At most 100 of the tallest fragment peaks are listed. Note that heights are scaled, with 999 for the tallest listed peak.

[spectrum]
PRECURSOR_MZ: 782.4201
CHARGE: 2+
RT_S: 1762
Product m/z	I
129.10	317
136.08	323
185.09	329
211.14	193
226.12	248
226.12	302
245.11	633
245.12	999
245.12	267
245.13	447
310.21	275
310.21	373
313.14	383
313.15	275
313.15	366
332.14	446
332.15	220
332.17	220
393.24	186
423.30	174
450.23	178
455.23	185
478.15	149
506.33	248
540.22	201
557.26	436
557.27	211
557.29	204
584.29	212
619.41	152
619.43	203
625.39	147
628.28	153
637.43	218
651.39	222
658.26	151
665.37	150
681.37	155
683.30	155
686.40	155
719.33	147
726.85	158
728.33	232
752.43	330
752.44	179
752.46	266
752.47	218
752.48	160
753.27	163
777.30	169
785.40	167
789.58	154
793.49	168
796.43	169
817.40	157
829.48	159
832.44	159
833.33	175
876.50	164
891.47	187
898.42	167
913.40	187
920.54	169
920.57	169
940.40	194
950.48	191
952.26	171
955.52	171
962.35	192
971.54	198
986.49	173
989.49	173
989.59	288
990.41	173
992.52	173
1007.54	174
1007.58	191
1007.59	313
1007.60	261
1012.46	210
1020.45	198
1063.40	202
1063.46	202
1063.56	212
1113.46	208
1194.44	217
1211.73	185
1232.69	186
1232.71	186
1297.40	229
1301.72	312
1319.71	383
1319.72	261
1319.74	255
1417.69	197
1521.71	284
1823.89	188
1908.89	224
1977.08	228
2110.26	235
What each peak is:
mz,ion
211.14,b2
245.12,y2
310.21,b3
313.15,int. SPQ
332.14,y3
423.30,b4
506.33,b5-H2O
540.22,y5-NH3
557.26,y5
619.41,b6-H2O
637.43,b6
752.46,b7
920.54,b9
1007.58,b10
1232.69,b12
1301.72,b13-H2O
1319.72,b13
Top candidate: LPVITIDPASPQSPE
Estimated probability: 0.99
PTMs: none | Calculated monoisotopic mass: 1562.8192 Da | Precursor error: +4.1 ppm | Matched intensity: 22% | Bonds covered: 9 of 14 | Protein match: Sodium/hydrogen exchanger 1 (SLC9A1, P19634) | Protein positions: 714-728 | Observed mass: 1562.826 Da | Residues the ladder does not order: L1-P2, T5-I6, P8-A9, P11-Q12, P14-E15

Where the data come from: The biological source of the sample is Homo sapiens. Sample conditions: run type: fraction series; strain: IHW09090; material: HLA-homozygous B lymphoblastoid cells; medium: RPMI with 15% fetal bovine serum and sodium pyruvate; extract: HLA-DQ-bound peptides (SPVL3 antibody affinity eluate); fraction: RP-HPLC fraction 22. The peptides under study were measured in the absence of a protease digestion step. Acquisition instrument: TripleTOF 5600.